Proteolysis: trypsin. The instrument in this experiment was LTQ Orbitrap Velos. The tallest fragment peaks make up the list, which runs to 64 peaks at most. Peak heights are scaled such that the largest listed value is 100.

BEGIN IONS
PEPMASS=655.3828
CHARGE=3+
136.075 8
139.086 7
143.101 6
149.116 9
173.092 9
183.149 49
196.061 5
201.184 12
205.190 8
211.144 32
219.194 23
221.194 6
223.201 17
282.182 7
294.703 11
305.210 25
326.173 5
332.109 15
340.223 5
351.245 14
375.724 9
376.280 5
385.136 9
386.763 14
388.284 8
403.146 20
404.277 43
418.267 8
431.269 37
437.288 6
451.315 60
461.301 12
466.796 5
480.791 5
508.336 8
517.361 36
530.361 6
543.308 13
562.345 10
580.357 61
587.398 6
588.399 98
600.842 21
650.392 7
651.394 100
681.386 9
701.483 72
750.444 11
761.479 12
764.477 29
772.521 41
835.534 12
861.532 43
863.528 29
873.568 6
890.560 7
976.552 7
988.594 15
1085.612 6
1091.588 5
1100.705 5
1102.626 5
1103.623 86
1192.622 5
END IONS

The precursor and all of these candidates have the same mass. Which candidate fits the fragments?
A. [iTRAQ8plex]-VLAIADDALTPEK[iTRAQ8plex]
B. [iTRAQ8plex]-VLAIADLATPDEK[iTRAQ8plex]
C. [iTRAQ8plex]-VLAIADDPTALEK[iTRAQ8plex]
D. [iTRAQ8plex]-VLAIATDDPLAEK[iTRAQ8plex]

Which one? D, [iTRAQ8plex]-VLAIATDDPLAEK[iTRAQ8plex].

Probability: 90%
Assigned peaks:
173.092	internal-AT
183.149	internal-PL-CO
211.144	internal-PL
282.182	internal-PLA
305.210	cleaved tag
332.109	internal-TDD
376.280	a(1)
403.146	internal-ATDD
404.277	b(1)
431.269	y(5)²⁺
451.315	y(1)
517.361	b(2)
562.345	y(2)-H2O
580.357	y(2)
588.399	b(3)
651.394	y(3)
701.483	b(4)
764.477	y(4)
772.521	b(5)
861.532	y(5)
873.568	b(6)
976.552	y(6)
988.594	b(7)
1085.612	b(8)-H2O
1091.588	y(7)
1103.623	b(8)
1192.622	y(8)